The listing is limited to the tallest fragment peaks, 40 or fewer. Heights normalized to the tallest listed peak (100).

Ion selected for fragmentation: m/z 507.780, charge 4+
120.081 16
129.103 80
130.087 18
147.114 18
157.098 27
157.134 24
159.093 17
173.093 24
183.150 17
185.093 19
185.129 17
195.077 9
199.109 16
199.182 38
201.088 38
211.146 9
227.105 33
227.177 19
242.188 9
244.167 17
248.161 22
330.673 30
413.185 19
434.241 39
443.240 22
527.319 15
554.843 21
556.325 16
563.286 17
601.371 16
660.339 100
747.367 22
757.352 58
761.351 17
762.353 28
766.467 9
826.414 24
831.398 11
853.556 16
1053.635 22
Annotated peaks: y1 (147.114), y2 (248.161), y3 (434.241), y4 (563.286), y5 (660.339), y5^2 (330.673), y6 (747.367), b2 (242.188), b10 (1053.635), b10^2 (527.319), y1-H2O (129.103), y1-NH3 (130.087), y7-H2O (826.414), PEW internal (413.185), imm. W (159.093)
Potential peptides:
1. LKEKLLAEAGMPSPEWTK, 0.90
Theoretical neutral mass: 2027.0761 Da | Explained intensity: 46% | Cleavages seen: 8 of 17 | Organism: Homo sapiens | Observed mass: 2027.091 Da

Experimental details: The origin of the sample is Homo sapiens. Proteolysis: trypsin. The fragments were produced by HCD.